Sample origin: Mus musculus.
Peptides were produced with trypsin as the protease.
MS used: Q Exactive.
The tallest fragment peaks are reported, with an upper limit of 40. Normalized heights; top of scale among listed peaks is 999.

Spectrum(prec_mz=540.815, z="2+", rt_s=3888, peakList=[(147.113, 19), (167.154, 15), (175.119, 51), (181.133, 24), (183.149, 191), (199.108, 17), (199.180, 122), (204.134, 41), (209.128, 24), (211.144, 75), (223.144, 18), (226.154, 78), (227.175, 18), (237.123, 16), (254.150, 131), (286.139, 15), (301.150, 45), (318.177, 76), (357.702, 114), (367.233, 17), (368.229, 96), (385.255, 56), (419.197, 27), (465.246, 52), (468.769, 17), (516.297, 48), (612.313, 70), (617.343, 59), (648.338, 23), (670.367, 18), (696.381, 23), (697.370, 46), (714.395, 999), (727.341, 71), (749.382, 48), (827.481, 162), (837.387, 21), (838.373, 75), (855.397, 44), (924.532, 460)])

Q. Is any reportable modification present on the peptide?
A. Yes, list carbamidomethylation on the N-terminus.

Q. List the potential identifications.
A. [Carbamidomethyl]-VPIPTMPIR
Confidence: 85%

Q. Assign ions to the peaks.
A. 175.119 = y1+, 385.255 = y3+, 516.297 = y4+, 617.343 = y5+, 714.395 = y6+, 357.702 = y6++, 827.481 = y7+, 924.532 = y8+, 254.150 = b2+, 367.233 = b3+, 368.229 = y3-NH3+, 697.370 = y6-NH3+, 226.154 = a2+, 183.149 = int PI-CO, 199.108 = int PT, 211.144 = int PI

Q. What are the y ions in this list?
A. y1, y3, y4, y5, y6, y7 and y8.

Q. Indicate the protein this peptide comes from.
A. Titin (Ttn, A2ASS6), residues 9830 to 9838.

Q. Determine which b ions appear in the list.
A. b2 and b3.